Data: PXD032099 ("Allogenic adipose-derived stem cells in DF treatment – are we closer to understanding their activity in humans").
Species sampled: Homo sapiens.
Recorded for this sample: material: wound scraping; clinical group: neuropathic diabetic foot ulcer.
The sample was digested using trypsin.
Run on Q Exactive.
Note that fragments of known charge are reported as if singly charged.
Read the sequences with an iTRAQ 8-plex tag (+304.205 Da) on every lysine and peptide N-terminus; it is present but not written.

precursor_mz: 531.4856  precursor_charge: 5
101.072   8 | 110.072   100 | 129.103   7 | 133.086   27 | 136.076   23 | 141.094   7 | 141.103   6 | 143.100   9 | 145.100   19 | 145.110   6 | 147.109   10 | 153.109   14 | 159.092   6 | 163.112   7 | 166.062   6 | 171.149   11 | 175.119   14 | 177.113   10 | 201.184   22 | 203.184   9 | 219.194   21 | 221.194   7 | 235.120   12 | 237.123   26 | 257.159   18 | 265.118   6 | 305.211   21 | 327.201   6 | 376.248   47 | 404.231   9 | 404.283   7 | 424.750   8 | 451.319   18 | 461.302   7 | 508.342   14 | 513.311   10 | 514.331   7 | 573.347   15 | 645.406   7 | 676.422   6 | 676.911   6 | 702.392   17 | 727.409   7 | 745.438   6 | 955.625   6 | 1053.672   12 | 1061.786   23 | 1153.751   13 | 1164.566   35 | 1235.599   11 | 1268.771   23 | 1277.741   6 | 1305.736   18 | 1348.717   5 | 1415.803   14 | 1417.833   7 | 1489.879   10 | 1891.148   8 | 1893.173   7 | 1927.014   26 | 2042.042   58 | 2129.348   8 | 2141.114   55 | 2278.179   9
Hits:
  AHVDALRTHLAPYSDELRQ[+0.9840]R (moderate)
  AHVDALRTHLAPYSDELR[+0.9840]QR (very low)
Organism: Homo sapiens | Measured neutral mass: 2652.392 Da
Ion assignments, taking the likeliest candidate:
immonium H 110.072
immonium Y 136.076
y1 175.119
b2^2+ 257.159
whole tag 305.211
b1 376.248
b2 513.311
y4 573.347
y5 702.392
b4 727.409
b11^2+ 745.438
y9 1164.566
y10 1235.599
a9 1277.741
b9 1305.736
y16 1927.014
y17 2042.042
y18 2141.114
y19 2278.179